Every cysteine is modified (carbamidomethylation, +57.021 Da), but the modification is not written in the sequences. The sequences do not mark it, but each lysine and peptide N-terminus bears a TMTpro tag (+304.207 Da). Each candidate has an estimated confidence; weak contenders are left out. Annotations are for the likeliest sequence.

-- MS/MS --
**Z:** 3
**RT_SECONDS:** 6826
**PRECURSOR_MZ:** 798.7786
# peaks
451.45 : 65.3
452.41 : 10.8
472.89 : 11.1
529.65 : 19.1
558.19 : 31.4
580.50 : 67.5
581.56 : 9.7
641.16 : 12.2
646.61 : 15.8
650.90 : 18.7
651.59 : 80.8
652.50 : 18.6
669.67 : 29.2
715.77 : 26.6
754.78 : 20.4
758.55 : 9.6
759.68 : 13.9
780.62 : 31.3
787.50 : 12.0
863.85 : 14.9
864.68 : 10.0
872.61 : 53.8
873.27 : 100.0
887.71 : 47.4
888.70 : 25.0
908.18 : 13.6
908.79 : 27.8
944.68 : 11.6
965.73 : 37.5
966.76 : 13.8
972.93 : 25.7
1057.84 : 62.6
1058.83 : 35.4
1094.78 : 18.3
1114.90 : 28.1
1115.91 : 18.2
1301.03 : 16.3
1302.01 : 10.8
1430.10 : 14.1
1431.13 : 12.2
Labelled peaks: 451.45 y_1, 580.50 y_2, 651.59 y_3, 780.62 y_4, 965.73 y_6, 1094.78 y_7, 641.16 y_8^2, 669.67 y_9^2, 754.78 y_11^2, 646.61 b_3, 759.68 b_4, 887.71 b_5, 944.68 b_6, 1057.84 b_7, 529.65 b_7^2, 1114.90 b_8, 558.19 b_8^2, 1301.03 b_9, 650.90 b_9^2, 1430.10 b_10, 715.77 b_10^2, 872.61 b_13^2, 908.18 b_14^2, 972.93 b_15^2, 863.85 b_13-H2O^2, 452.41 y_1 M+1, 581.56 y_2 M+1, 652.50 y_3 M+1, 888.70 b_5 M+1, 966.76 y_6 M+1, 1058.83 b_7 M+1, 1115.91 b_8 M+1, 1302.01 b_9 M+1, 1431.13 b_10 M+1
Rank 1: VLELQGLGWEGQEAEK
Est. probability: 99%
Molecular formula: C95[13C]14H174N22[15N]4O33; Calculated mass: 2393.3088 Da; Precursor error: +2.2 ppm; Matched intensity: 85%; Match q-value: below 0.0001; Protein: F-box/LRR-repeat protein 12 (FBXL12, Q9NXK8); Neutral mass: 2393.314 Da

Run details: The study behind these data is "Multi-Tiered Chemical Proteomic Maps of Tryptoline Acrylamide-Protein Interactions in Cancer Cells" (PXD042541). Biological source: Homo sapiens. Conditions of this sample: strain: Ramos; material: cells. Digested with trypsin. These are CID spectra. Fragment masses are of low resolution, good to about 0.5 m/z.